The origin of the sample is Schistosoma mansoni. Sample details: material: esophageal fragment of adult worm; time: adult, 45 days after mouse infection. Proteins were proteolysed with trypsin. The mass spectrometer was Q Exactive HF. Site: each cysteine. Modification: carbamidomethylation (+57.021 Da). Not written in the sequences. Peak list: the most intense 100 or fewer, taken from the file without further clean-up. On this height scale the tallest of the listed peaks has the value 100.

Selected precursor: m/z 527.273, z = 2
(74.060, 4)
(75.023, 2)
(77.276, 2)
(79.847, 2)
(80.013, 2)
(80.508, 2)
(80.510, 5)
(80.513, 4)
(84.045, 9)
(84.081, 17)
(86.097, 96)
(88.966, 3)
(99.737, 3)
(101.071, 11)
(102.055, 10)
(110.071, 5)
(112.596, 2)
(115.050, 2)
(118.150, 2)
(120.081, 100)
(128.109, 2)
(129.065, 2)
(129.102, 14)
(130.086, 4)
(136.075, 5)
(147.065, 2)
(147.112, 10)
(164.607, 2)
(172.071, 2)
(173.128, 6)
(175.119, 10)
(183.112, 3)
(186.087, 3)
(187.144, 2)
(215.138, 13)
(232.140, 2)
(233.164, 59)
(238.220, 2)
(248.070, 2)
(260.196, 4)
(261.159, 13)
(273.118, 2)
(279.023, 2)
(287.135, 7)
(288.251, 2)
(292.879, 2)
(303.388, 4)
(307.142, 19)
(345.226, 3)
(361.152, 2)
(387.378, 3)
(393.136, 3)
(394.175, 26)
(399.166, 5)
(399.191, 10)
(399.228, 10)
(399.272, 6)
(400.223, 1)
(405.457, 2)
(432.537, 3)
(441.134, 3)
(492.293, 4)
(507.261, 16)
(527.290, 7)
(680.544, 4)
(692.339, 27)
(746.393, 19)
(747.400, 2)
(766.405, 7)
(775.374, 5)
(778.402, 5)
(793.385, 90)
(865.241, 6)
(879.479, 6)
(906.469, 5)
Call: FLTGQLSCK
Confidence: 99%
Modifications: only the fixed ones | Chemical formula: C46H76N12O14S | Cleavages seen: 7 of 8 | Protein: Ubiquitin carboxyl-terminal hydrolase (A0A3Q0KII8) | Protein positions: 255-263 | Neutral mass: 1052.531 Da | Order not shown by the fragments: G4-Q5
Annotated peaks: 74.060 imm. T; 84.045 imm. Q-NH3; 84.081 imm. K-NH3; 86.097 imm. L/I; 101.071 imm. Q; 120.081 imm. F; 129.102 y1-H2O; 130.086 y1-NH3; 147.112 y1; 186.087 internal GQ; 187.144 internal LT-CO; 215.138 internal LT; 233.164 a2; 248.070 internal SC; 261.159 b2; 287.135 internal TGQ; 307.142 y2; 361.152 internal LSC; 394.175 y3; 507.261 y4; 692.339 y6; 775.374 y7-H2O; 793.385 y7; 906.469 y8